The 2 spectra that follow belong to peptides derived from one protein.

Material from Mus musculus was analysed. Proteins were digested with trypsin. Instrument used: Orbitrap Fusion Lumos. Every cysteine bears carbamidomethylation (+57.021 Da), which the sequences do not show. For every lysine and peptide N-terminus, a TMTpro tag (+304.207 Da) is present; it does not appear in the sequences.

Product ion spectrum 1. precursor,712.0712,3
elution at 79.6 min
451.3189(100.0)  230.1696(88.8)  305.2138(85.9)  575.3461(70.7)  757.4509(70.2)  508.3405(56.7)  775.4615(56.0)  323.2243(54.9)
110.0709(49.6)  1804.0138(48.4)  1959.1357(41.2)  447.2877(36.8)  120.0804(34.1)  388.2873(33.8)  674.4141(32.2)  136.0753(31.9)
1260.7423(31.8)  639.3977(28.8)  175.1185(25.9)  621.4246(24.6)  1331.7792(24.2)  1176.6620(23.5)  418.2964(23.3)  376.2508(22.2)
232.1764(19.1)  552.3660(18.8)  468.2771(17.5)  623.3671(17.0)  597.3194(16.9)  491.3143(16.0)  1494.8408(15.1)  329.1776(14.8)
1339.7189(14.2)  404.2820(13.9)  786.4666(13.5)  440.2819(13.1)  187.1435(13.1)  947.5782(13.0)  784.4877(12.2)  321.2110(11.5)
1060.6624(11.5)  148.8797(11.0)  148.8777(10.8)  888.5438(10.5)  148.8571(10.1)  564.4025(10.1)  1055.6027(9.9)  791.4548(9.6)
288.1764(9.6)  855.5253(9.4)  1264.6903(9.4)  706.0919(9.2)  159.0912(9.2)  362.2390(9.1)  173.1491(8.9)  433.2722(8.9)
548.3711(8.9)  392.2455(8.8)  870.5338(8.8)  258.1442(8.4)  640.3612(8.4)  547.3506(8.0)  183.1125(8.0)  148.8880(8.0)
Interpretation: AAQVTIQSSGTFSTK
Probability: 99%
Labelled peaks:
  120.08 F immonium
  305.21 tag ion
  376.25 b1
  447.29 b2
  451.32 y1
  547.35 a3
  552.37 y2
  575.35 b3
  639.40 y3
  674.41 b4
  757.45 b5-H2O
  775.46 b5
  786.47 y4
  870.53 b6-H2O
  888.54 b6

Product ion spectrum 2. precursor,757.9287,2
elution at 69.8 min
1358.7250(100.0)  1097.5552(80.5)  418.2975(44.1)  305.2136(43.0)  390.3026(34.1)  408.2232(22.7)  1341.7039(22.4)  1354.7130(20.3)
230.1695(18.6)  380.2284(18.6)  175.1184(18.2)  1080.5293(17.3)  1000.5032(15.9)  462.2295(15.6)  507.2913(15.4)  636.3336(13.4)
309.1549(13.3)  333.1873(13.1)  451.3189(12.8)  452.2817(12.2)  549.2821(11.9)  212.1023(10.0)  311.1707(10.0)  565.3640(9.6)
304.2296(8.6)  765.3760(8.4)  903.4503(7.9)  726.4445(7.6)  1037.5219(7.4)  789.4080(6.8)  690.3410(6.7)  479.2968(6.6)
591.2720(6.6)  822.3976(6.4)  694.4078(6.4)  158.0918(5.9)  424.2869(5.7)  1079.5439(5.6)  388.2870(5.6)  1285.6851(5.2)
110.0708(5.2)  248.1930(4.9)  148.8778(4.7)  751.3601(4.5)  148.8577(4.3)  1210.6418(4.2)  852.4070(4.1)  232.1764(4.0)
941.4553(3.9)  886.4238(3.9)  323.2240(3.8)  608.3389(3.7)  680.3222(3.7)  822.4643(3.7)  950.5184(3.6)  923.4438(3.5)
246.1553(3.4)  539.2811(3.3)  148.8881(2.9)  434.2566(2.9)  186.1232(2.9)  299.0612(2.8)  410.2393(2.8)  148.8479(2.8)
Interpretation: LPPNVVEESAR
Probability: 99%
Labelled peaks:
  158.09 y1-NH3
  175.12 y1
  246.16 y2
  305.21 tag ion
  309.15 int PPN
  311.17 int PNV
  333.19 y3
  390.30 a1
  408.22 int PPNV
  410.24 int PNVV
  418.30 b1
  462.23 y4
  507.29 int PPNVV
  539.28 int PNVVE
  549.28 y10^2
  591.27 y5
  636.33 int PPNVVE
  690.34 y6
  726.44 b4
  789.41 y7
  886.42 y8-NH3
  903.45 y8
  1000.50 y9
  1079.54 y10-H2O
  1080.53 y10-NH3
  1097.56 y10

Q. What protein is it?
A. Alpha-2-macroglobulin (A2M, Q7SIH1, Bos taurus).